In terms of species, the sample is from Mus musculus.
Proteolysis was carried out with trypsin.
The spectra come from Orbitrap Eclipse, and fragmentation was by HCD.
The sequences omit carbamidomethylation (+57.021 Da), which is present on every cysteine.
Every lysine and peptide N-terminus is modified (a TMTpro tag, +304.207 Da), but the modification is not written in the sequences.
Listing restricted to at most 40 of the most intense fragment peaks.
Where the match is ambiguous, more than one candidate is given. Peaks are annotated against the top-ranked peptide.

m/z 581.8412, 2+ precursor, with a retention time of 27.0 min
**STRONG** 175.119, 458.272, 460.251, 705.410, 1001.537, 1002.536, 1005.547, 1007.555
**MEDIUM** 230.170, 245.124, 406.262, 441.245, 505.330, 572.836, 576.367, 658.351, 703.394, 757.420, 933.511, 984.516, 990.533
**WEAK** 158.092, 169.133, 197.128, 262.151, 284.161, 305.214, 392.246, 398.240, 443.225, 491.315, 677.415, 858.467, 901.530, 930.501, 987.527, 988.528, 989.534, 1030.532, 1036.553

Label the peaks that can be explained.
y1+ at 175.119, y2+ at 262.151, y4+ at 458.272, y6+ at 658.351, y7+ at 757.420, b1+ at 406.262, b2+ at 505.330, b3+ at 576.367, b4+ at 705.410, b6+ at 901.530, y1-NH3+ at 158.092, y2-NH3+ at 245.124, y4-NH3+ at 441.245, a4+ at 677.415, p-H2O++ at 572.836, internal PV-CO at 169.133, internal PV at 197.128, internal PVS at 284.161, whole tag at 305.214

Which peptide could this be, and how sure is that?
TVAEPVSR (0.99)

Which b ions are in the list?
b1, b2, b3, b4 and b6.

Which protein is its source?
Huntingtin (Htt, P42859), residues 2735 to 2742.

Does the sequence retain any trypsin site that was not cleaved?
None.